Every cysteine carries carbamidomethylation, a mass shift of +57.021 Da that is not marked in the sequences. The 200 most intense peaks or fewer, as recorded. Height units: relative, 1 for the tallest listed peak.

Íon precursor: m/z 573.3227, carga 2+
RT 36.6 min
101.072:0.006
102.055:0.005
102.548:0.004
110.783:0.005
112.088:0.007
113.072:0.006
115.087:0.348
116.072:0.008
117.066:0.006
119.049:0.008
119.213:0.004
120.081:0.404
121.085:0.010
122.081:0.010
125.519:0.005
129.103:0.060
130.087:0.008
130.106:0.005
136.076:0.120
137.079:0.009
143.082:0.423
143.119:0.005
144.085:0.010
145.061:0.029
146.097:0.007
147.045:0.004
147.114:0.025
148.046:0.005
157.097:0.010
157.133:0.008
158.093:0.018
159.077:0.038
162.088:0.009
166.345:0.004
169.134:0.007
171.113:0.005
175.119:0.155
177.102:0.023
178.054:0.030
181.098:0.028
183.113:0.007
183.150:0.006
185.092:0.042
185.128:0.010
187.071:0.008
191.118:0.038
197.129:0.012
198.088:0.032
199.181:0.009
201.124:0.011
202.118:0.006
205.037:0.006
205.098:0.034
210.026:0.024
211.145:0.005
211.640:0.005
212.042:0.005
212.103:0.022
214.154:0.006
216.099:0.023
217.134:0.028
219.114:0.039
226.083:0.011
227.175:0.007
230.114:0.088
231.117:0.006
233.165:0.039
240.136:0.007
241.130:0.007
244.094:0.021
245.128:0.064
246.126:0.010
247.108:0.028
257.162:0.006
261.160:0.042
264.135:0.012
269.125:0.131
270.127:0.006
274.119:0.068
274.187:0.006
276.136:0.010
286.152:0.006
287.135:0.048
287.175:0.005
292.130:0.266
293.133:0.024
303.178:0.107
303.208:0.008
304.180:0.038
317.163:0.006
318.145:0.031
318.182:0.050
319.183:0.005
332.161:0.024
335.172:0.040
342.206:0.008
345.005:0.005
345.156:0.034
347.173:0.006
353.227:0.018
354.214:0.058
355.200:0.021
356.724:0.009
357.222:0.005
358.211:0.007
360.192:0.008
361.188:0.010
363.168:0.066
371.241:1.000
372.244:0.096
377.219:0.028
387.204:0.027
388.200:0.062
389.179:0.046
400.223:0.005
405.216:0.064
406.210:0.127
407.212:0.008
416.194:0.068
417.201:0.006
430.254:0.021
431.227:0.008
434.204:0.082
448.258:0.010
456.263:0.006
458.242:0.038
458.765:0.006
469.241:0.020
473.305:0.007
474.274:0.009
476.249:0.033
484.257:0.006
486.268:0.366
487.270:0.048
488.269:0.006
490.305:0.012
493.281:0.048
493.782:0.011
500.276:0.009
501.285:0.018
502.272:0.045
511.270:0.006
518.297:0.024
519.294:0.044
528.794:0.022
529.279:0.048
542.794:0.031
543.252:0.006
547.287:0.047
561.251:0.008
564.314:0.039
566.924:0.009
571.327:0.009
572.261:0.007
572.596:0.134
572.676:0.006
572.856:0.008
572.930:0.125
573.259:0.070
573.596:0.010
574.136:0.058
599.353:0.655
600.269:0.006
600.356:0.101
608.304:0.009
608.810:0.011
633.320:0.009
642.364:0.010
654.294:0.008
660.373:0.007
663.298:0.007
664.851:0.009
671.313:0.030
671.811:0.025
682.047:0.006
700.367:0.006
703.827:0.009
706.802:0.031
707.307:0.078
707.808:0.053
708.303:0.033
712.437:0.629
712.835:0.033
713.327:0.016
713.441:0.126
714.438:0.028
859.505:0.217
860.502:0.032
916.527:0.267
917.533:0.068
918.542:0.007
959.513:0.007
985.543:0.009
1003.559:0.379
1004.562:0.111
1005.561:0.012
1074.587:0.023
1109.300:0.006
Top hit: AASGFLLDPVR (confidence 0.99)
Molecular formula: C52H84N14O15 | Precursor mass error: +5.9 ppm | Explained intensity: 75% | Protein match: Plectin (PLEC, Q15149)
Fragment matches:
* 112.088 = R-NH3 immonium
* 115.087 = a2
* 117.066 = internal-SG-CO
* 120.081 = F immonium
* 121.085 = F immonium 13C
* 143.082 = b2
* 144.085 = b2 13C
* 145.061 = internal-SG
* 158.093 = y1-NH3
* 159.077 = internal-AS
* 169.134 = internal-PV-CO
* 175.119 = y1
* 177.102 = internal-GF-CO
* 197.129 = internal-PV
* 198.088 = internal-ASG-H2O
* 199.181 = internal-LL-CO
* 202.118 = a3
* 205.098 = internal-GF
* 212.103 = b3-H2O
* 216.099 = internal-ASG
* 227.175 = internal-LL
* 230.114 = b3
* 231.117 = b3 13C
* 233.165 = internal-FL-CO
* 257.162 = y2-NH3
* 261.160 = internal-FL
* 269.125 = b4-H2O
* 270.127 = b4-H2O 13C
* 274.119 = internal-SGF-H2O
* 274.187 = y2
* 287.135 = b4
* 292.130 = internal-SGF
* 293.133 = internal-SGF 13C
* 318.182 = internal-GFL
* 319.183 = internal-GFL 13C
* 342.206 = internal-LLD
* 353.227 = y3-H2O
* 354.214 = y3-NH3
* 356.724 = y6++
* 357.222 = y6++ 13C
* 363.168 = internal-ASGF
* 371.241 = y3
* 372.244 = y3 13C
* 405.216 = internal-SGFL
* 406.210 = a5
* 407.212 = a5 13C
* 416.194 = b5-H2O
* 417.201 = b5-H2O 13C
* 430.254 = y7++
* 434.204 = b5
* 458.765 = y8++
* 469.241 = y4-NH3
* 486.268 = y4
* 487.270 = y4 13C
* 488.269 = y4 13C2
* 493.281 = y9-H2O++
* 493.782 = y9-H2O++ 13C
* 519.294 = a6
* 528.794 = y10-H2O++
* 529.279 = b6-H2O
* 547.287 = b6
* 564.314 = precursor-H2O++
* 599.353 = y5
* 600.356 = y5 13C
* 642.364 = b7-H2O
* 660.373 = b7
* 712.437 = y6
* 713.441 = y6 13C
* 714.438 = y6 13C2
* 859.505 = y7
* 860.502 = y7 13C
* 916.527 = y8
* 917.533 = y8 13C
* 918.542 = y8 13C2
* 985.543 = y9-H2O
* 1003.559 = y9
* 1004.562 = y9 13C
* 1005.561 = y9 13C2
* 1074.587 = y10

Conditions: organism=Homo sapiens. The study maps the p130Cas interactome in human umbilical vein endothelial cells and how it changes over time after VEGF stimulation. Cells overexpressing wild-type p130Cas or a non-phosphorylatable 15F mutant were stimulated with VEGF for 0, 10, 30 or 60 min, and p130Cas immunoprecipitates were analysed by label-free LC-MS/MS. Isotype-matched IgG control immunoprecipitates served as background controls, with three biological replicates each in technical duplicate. The sample: strain: HUVEC; material: endothelial cell lysate immunoprecipitate; treatment: VEGF; time: 30 min; extract: control IP (mouse IgG); method: nanoLC-MS/MS Q Exactive, label-free DDA. Precursors were fragmented using HCD.